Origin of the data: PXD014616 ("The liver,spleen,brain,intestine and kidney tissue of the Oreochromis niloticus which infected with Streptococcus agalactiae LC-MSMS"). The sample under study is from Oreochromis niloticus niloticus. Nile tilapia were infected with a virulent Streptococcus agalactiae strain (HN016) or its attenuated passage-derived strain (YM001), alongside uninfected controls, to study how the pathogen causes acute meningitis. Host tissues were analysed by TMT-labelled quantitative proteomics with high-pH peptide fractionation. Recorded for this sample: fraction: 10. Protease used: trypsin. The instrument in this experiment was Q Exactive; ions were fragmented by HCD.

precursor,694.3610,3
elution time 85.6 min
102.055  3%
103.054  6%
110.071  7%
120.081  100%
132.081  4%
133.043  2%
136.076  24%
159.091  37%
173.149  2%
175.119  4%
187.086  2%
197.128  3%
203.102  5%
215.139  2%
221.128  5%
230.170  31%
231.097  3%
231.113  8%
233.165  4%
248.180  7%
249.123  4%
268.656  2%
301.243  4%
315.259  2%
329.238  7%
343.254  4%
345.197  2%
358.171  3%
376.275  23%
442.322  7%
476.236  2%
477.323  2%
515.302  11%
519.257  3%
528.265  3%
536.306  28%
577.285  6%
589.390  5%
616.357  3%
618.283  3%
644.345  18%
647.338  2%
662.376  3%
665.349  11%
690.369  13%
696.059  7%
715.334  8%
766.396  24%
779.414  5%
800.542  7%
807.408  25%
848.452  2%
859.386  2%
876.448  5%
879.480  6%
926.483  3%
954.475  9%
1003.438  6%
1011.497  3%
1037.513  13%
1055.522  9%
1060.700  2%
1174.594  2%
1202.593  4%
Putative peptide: [+229.1629]-IGDEYFTFITEC[+57.0215]K[+229.1629]
Estimated confidence: 0.99
Mods: a TMT 6/10/11-plex tag on the N-terminus, carbamidomethylation on C12 and a TMT 6/10/11-plex tag on K13
Formula: C90[13C]8H147N17[15N]2O28S
Theoretical neutral mass: 2080.0593 Da
Precursor error: +0.9 ppm
Explained intensity: 68%
Backbone bonds with an ion: 11 of 12
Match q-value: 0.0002
Precursor neutral mass: 2080.061 Da
Peak labels:
m/z 376.275: y1
m/z 536.306: y2
m/z 268.656: y2++
m/z 665.349: y3
m/z 766.396: y4
m/z 879.480: y5
m/z 343.254: b1
m/z 515.302: b3
m/z 644.345: b4
m/z 807.408: b5
m/z 954.475: b6
m/z 1055.522: b7
m/z 1202.593: b8
m/z 647.338: y3-H2O
m/z 1037.513: b7-H2O
m/z 315.259: a1
m/z 779.414: a5
m/z 926.483: a6
m/z 1174.594: a8
m/z 197.128: int IT-H2O
m/z 203.102: int TE-CO
m/z 215.139: int IT
m/z 221.128: int FT-CO
m/z 231.097: int TE
m/z 231.113: int FT-H2O
m/z 249.123: int FT
m/z 102.055: imm(E)
m/z 120.081: imm(F)
m/z 133.043: imm(C(cam))
m/z 136.076: imm(Y)
m/z 230.170: whole tag